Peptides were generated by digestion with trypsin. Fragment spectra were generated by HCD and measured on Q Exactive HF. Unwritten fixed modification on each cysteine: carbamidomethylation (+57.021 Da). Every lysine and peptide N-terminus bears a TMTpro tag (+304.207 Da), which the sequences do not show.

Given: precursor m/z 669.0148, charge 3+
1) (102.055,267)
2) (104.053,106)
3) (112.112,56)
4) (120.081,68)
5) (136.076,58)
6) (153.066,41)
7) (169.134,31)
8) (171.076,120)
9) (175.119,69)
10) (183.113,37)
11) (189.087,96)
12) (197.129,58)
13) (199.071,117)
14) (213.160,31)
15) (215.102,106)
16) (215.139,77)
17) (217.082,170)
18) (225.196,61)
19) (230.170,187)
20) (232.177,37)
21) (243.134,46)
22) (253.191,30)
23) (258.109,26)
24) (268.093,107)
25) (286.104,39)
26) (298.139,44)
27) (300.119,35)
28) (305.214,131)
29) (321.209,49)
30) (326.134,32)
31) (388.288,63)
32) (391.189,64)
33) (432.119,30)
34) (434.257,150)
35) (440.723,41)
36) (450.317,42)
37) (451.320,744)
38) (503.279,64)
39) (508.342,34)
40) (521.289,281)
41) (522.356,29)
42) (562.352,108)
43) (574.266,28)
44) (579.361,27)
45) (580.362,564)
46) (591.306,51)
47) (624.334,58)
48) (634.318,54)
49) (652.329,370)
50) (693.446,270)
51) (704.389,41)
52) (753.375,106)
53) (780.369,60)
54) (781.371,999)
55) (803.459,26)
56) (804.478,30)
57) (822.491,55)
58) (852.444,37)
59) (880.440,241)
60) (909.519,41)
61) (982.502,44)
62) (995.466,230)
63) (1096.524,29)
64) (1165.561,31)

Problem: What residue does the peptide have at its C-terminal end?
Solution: K, that is, lysine.

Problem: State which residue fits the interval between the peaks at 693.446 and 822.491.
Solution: Peak-to-peak difference 129.045; matches glutamate (E), residue mass 129.043.

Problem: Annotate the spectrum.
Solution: 451.320 [y(1)], 580.362 [y(2)], 693.446 [y(3)], 822.491 [y(4)], 909.519 [y(5)], 434.257 [b(1)], 521.289 [b(2)], 652.329 [b(3)], 781.371 [b(4)], 880.440 [b(5)], 995.466 [b(6)], 1096.524 [b(7)], 562.352 [y(2)-H2O], 804.478 [y(4)-H2O], 503.279 [b(2)-H2O], 634.318 [b(3)-H2O], 624.334 [a(3)], 753.375 [a(4)], 852.444 [a(5)], 171.076 [int TS-H2O], 189.087 [int TS], 199.071 [int DT-H2O], 215.102 [int VD], 215.139 [int EL-CO], 217.082 [int DT], 243.134 [int EL], 102.055 [immonium E], 104.053 [immonium M], 305.214 [cleaved tag]

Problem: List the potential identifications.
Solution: ESMEVDTSELEK (confidence 99%)

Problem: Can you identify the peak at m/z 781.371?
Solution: The peak at m/z 781.371 belongs to b(4), i.e. the first 4 residues (ESME), charge 1+.

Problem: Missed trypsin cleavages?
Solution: Missed cleavages: none.